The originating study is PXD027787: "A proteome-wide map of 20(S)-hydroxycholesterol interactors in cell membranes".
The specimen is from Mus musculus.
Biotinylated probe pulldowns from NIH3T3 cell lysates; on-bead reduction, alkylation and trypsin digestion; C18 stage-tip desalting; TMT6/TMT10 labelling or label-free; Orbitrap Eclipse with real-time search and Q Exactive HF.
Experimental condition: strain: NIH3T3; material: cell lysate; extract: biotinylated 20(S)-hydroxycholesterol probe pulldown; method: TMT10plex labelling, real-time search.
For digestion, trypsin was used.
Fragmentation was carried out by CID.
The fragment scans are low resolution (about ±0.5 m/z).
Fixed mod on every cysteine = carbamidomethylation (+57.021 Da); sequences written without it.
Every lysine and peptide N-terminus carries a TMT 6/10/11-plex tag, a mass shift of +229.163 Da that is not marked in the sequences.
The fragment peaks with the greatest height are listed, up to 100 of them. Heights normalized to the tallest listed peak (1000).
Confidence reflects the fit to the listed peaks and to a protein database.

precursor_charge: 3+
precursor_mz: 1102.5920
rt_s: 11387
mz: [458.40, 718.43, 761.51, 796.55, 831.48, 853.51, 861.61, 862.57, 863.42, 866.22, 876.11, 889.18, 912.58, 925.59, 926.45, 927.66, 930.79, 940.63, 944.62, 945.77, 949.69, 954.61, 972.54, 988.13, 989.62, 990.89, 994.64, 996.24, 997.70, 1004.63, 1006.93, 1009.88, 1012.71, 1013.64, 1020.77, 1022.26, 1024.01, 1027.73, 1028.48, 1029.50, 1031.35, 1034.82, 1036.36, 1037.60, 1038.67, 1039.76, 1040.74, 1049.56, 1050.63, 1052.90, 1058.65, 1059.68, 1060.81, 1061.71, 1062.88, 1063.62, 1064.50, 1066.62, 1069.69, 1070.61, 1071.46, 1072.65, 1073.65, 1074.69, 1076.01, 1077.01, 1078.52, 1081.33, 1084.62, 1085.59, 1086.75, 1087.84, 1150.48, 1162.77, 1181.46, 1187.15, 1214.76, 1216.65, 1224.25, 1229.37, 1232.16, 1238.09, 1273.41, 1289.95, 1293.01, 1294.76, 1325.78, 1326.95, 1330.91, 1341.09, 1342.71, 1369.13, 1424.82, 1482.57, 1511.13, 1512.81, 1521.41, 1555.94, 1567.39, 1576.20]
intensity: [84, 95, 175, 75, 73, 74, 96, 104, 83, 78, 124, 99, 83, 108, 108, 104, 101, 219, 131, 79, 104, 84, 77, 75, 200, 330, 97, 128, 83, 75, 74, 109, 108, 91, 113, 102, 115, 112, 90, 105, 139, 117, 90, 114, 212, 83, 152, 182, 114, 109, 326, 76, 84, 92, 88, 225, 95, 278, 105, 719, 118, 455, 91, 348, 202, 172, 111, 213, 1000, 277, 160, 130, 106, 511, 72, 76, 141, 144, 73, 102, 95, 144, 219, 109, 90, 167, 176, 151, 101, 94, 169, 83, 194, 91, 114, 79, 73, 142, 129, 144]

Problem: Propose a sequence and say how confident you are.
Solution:
* LDSTDIYNELKETYPAYLPLYVAR (very strong)

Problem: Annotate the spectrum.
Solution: {"b2": 458.40, "y6": 718.43, "b5": 761.51, "y7": 831.48, "b11(2+)": 876.11, "b12(2+)": 940.63, "b13(2+)": 990.89, "y8": 994.64, "y15-H2O(2+)": 1004.63, "b7": 1037.60, "b14(2+)": 1072.65, "y16(2+)": 1078.52, "y10": 1162.77, "y18(2+)": 1216.65, "y19(2+)": 1273.41, "b18(2+)": 1294.76, "y11": 1325.78, "y11 isotope": 1326.95, "y20(2+)": 1330.91, "y22(2+)": 1424.82, "y23(2+)": 1482.57, "y13": 1555.94}

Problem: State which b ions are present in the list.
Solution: b2, b5, b7, b11, b12, b13, b14 and b18.

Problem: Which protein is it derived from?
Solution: Tripeptidyl-peptidase 2 (Tpp2, Q64514), residues 1049 to 1072.